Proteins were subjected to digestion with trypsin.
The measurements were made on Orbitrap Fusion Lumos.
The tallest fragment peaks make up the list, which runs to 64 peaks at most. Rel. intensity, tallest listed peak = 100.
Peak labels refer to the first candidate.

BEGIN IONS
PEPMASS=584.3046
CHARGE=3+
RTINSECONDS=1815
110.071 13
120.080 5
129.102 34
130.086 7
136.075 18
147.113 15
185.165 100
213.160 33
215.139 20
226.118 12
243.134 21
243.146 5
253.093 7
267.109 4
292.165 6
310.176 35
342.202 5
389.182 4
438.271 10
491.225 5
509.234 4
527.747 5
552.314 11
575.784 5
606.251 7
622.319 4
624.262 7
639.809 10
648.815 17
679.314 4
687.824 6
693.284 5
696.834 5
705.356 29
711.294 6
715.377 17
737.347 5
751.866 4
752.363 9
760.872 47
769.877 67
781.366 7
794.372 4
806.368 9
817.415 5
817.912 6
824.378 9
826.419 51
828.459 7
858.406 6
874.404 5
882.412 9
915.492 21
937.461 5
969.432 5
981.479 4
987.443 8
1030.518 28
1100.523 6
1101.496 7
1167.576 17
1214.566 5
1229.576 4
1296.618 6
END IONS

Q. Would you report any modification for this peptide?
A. No, none to report.

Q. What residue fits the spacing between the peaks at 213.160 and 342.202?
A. The gap comes to 129.042. The residue that fits is glutamate (E), residue mass 129.043.

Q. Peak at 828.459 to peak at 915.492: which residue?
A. Taking the difference yields 87.033, in agreement with serine (S), residue mass 87.032.

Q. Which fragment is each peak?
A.
* 147.113 = y1
* 310.176 = y2
* 438.271 = y3
* 552.314 = y4
* 715.377 = y5
* 828.459 = y6
* 915.492 = y7
* 1030.518 = y8
* 1167.576 = y9
* 1296.618 = y10
* 648.815 = y10 2+
* 705.356 = y11 2+
* 769.877 = y12 2+
* 826.419 = y13 2+
* 213.160 = b2
* 342.202 = b3
* 129.102 = y1-H2O
* 130.086 = y1-NH3
* 292.165 = y2-H2O
* 575.784 = y9-NH3 2+
* 639.809 = y10-H2O 2+
* 760.872 = y12-H2O 2+
* 817.415 = y13-H2O 2+
* 817.912 = y13-NH3 2+
* 185.165 = a2
* 215.139 = internal LE-CO
* 243.134 = internal LE
* 243.146 = internal NK
* 253.093 = internal HD
* 267.109 = internal EH
* 509.234 = internal ELEH
* 110.071 = immonium H
* 136.075 = immonium Y

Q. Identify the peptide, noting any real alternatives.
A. {"VLELEHDSLYNKYK": "confident"}

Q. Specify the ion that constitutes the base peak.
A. The signal at m/z 185.165 corresponds to a2, namely the first 2 residues (VL), charge 1+, minus CO.

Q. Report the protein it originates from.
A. Transcription termination/antitermination protein NusA (nusA, A0A0H5AZ70), residues 127 to 140.